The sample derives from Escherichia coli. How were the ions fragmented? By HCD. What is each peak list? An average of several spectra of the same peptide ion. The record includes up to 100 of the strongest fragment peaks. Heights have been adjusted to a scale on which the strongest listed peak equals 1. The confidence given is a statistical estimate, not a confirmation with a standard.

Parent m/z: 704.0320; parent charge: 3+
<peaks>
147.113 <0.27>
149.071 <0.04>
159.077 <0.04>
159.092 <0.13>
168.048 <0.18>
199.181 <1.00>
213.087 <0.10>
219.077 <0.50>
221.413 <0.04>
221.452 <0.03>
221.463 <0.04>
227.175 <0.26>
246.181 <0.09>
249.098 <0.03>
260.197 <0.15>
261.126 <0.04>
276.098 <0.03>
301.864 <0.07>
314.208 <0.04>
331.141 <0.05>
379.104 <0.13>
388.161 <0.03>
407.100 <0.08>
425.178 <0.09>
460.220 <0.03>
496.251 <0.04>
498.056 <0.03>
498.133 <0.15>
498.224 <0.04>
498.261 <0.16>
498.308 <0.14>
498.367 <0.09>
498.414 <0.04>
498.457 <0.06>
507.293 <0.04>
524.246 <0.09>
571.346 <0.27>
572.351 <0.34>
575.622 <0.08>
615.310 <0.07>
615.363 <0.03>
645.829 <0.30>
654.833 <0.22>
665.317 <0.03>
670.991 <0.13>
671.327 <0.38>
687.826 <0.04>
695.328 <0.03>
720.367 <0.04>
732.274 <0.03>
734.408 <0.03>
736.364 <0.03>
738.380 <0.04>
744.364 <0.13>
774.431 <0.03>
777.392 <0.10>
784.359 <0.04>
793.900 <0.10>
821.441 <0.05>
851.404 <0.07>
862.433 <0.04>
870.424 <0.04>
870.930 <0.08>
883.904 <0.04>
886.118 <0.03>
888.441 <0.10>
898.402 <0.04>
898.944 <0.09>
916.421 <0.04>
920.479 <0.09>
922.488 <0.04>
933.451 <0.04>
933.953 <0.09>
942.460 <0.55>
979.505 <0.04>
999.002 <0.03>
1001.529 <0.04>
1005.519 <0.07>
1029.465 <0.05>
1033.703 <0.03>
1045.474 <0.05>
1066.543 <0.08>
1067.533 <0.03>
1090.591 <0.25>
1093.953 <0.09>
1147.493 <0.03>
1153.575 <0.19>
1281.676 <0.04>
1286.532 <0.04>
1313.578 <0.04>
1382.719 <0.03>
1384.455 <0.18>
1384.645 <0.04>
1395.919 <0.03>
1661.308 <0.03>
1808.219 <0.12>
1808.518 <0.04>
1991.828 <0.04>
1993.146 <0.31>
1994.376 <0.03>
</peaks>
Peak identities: y(1)+ = 147.113, y(2)+ = 260.197, y(5)+ = 571.346, y(6)+ = 734.408, y(7)+ = 821.441, y(8)+ = 922.488, y(9)+ = 979.505, y(10)+ = 1066.543, y(11)+ = 1153.575, y(12)+ = 1281.676, y(13)+ = 1382.719, y(15)++ = 777.392, y(17)++ = 898.944, y(18)++ = 942.460, y(19)++ = 999.002, b(2)+ = 227.175, b(3)+ = 314.208, y(18)-H2O++ = 933.451, y(18)-NH3++ = 933.953, a(2)+ = 199.181, int. SGW = 331.141, int. SGWG = 388.161, Imm-W = 159.092, y(10)+ isotope = 1067.533
Proposed sequence: LISGWGNTKSSGTSYPDVLK
Estimated confidence: secure, 99%
PTMs: none
Molecular formula: C94H148N24O31
Monoisotopic mass: 2109.0742 Da
Bond coverage: 15 of 19
Order not shown by the fragments: G4-W5, G6-N7, P16-V18